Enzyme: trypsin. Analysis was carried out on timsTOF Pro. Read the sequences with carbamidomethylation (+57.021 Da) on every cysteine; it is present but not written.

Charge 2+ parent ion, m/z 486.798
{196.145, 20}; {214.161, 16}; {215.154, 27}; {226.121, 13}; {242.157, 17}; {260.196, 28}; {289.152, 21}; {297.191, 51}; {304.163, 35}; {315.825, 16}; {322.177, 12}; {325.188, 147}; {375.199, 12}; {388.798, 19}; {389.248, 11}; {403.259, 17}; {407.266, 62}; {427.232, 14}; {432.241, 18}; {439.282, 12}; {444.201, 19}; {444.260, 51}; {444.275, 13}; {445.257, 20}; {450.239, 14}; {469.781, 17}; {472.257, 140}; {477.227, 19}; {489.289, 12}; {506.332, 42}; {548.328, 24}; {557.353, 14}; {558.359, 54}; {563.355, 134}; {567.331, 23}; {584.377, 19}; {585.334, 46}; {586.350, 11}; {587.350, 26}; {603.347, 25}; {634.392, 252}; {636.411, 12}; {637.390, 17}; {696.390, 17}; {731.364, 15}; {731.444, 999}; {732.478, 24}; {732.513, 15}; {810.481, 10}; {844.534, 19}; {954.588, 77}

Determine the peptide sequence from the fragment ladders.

Precursor (2+) at m/z 486.798: neutral mass 971.581 Da.

Starting from water plus a proton (19.018), the y series reads from the C-terminus:
y2 260.196: +241.178 = a gap (could be K + L/I, in either order)
y3 407.266: +147.070 = F
y4 506.332: +99.066 = V
y5 563.355: +57.023 = G
y6 634.392: +71.037 = A
y7 731.444: +97.052 = P
y8 844.534: +113.090 = L/I
Step from the last y ion to MH+: 128.05 = Q

Combined: QLPAGVF<gap 241.178>. These steps give only the mass of each gap. Each L may be isoleucine.

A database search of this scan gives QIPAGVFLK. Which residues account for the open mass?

Gap 241.178 -> LK (241.179)
Total: 971.580 Da calculated, 971.581 Da from the precursor.

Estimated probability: 0.99
Fragment ions:
260.20	y2
407.27	y3
506.33	y4
563.36	y5
634.39	y6
731.44	y7
844.53	y8
322.18	b3-17
450.24	b5-17
304.16	internal GVF
325.19	internal PAGV
472.26	internal PAGVF